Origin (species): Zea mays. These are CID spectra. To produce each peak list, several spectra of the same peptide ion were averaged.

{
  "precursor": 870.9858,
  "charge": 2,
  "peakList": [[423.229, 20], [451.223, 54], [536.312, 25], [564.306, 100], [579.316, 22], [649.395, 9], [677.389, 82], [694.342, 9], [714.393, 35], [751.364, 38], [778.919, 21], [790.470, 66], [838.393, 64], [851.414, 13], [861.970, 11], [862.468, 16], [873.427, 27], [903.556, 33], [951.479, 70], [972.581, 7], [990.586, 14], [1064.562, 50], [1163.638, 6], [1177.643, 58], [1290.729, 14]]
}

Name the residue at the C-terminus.
R (arginine).

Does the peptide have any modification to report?
Negative.

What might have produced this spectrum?
AIEHILILSGDQLYR - 99%

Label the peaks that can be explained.
564.306 [b5] | 677.389 [b6] | 951.479 [y8] | 790.470 [b7] | 838.393 [y7] | 1177.643 [y10] | 451.223 [b4] | 1064.562 [y9] | 751.364 [y6] | 714.393 [y12²⁺] | 903.556 [b8] | 536.312 [a5] | 579.316 [y4] | 778.919 [y13²⁺] | 423.229 [a4] | 862.468 [prec-NH3²⁺] | 990.586 [b9] | 861.970 [prec-H2O²⁺] | 694.342 [y5] | 649.395 [a6] | 972.581 [b9-H2O]

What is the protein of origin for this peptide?
Glucose-1-phosphate adenylyltransferase large subunit 2, chloroplastic/amyloplastic (AGP2, P55234), residues 205 to 219.